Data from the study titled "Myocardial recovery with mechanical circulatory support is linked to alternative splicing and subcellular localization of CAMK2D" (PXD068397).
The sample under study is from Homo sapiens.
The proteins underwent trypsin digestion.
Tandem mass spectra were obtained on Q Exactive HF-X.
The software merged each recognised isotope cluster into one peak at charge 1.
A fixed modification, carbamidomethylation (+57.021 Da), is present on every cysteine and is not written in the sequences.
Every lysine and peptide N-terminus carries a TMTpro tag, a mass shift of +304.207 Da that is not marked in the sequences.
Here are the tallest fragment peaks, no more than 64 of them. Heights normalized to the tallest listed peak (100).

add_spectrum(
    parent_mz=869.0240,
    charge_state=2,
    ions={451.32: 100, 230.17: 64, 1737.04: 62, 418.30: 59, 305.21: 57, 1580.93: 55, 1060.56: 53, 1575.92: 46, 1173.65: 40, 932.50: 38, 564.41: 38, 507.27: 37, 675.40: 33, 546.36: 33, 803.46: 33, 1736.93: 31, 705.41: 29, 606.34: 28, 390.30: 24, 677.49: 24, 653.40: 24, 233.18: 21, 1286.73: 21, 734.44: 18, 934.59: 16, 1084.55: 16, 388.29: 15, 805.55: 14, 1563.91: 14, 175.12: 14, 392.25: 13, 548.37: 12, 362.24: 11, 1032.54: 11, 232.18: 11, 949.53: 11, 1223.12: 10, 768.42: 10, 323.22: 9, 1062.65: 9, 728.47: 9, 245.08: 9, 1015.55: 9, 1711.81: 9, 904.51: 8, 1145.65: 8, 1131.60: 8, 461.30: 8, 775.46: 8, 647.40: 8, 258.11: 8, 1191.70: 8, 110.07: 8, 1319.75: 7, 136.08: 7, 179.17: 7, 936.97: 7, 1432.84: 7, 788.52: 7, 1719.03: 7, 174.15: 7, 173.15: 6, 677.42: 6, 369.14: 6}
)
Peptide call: LQEQEQLLK
Probability correct: 99%
Mods: only the fixed ones
Chemical formula: C65[13C]14H135N15[15N]4O23
Theoretical neutral mass: 1736.0329 Da
Precursor mass error: +0.3 ppm
Bonds covered: 8 of 8
Protein: Guanylate-binding protein 1 (GBP1, P32455)
Position in protein: 554-562
Organism: Homo sapiens
Observed mass: 1736.033 Da
Stretches of unproven order: none
Fragment matches:
451.32	y1
564.41	y2
677.49	y3
805.55	y4
934.59	y5
1062.65	y6
1191.70	y7
1319.75	y8
418.30	b1
546.36	b2
675.40	b3
803.46	b4
932.50	b5
1060.56	b6
1173.65	b7
1286.73	b8
788.52	y4-NH3
390.30	a1
647.40	a3
775.46	a4
904.51	a5
1145.65	a7
1737.04	precursor
258.11	internal QE
305.21	intact tag